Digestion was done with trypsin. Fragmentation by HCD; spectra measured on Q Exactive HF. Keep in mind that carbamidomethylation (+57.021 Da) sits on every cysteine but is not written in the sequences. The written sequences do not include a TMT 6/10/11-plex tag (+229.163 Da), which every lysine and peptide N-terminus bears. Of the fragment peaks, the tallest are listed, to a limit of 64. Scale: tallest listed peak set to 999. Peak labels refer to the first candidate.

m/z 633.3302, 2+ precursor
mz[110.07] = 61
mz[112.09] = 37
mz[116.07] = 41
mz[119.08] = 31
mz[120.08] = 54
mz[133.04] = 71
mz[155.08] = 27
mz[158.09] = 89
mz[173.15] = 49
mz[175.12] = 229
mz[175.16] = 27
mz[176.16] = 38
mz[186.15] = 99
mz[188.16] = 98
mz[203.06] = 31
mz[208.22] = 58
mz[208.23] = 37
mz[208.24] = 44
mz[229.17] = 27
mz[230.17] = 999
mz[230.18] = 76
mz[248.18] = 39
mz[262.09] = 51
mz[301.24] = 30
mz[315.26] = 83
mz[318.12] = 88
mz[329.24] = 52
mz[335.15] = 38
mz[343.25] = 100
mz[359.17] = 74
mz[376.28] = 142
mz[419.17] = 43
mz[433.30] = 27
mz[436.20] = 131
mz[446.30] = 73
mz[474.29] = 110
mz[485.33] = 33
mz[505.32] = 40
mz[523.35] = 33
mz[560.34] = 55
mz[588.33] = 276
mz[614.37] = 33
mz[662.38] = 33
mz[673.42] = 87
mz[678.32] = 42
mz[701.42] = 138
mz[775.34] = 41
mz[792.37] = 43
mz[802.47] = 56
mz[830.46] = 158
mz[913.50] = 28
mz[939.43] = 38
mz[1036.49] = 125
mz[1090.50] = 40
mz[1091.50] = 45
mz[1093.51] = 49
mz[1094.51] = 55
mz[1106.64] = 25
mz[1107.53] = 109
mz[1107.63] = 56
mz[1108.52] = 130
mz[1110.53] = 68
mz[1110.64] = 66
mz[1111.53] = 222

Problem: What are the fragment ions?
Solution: 230.17 is intact tag, 588.33 is b3, 175.12 is y1, 830.46 is b5, 701.42 is b4, 436.20 is y3, 474.29 is b2, 158.09 is y1-NH3, 318.12 is y2-NH3, 673.42 is a4, 446.30 is a2, 133.04 is imm(C(cam)), 802.47 is a5, 560.34 is a3, 120.08 is imm(F), 419.17 is y3-NH3, 792.37 is y6, 678.32 is y5, 775.34 is y6-NH3, 335.15 is y2, 939.43 is y7, 112.09 is imm(R-NH3), 913.50 is b6-H2O

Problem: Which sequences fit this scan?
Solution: PFNLETCR
Confidence: 99%